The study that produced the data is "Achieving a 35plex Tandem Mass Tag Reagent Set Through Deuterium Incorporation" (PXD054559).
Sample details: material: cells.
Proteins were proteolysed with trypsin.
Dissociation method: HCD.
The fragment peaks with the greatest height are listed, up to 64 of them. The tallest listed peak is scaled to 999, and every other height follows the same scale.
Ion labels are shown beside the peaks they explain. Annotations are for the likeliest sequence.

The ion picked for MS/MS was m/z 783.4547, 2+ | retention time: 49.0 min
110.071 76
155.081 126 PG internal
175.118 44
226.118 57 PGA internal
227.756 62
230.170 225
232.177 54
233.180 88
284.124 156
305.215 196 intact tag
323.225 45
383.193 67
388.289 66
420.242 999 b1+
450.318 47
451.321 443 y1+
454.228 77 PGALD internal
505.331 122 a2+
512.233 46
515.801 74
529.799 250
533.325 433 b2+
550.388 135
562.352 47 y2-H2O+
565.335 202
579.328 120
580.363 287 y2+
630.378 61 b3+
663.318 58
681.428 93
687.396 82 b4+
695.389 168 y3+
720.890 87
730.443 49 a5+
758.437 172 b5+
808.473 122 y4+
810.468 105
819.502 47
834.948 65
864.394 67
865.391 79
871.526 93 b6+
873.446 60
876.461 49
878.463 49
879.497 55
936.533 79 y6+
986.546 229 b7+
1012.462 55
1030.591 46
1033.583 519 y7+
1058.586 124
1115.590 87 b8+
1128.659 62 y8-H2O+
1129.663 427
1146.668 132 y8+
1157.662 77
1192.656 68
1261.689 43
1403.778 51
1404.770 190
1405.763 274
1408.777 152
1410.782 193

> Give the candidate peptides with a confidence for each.
[TMTpro]-DLPGALDEK[TMTpro] (prob. 99%)
Likely also present: [TMTpro]-RTEGVGPGVPGEVEMVK[TMTpro] (3+), giving 550.388 is y2+; 681.428 is y3+; 810.468 is y4+; 1058.586 is b8+; 1157.662 is b9+; 1192.656 is y8+